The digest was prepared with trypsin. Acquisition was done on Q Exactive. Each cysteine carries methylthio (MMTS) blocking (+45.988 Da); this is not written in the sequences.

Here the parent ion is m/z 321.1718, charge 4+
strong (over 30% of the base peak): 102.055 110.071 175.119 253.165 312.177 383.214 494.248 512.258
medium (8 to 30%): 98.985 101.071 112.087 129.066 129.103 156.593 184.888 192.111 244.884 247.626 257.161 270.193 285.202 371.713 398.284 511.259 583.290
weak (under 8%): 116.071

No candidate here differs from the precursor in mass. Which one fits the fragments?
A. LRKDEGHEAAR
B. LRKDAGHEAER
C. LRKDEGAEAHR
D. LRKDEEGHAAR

Option C: LRKDEGAEAHR. Ion matches (b and y): 5 for A, 4 for B, 10 for C and 4 for D.

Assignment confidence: almost certain
Identified fragments: 175.119 (y1) | 383.214 (y3) | 312.177 (y2) | 102.055 (immonium E) | 512.258 (y4) | 110.071 (immonium H) | 253.165 (b2-NH3) | 494.248 (y4-H2O) | 156.593 (y2 2+) | 192.111 (y3 2+) | 270.193 (b2) | 129.066 (internal GA) | 101.071 (internal GA-CO) | 257.161 (b4 2+) | 398.284 (b3) | 583.290 (y5) | 112.087 (immonium R-NH3) | 285.202 (internal RK) | 247.626 (y4-H2O 2+)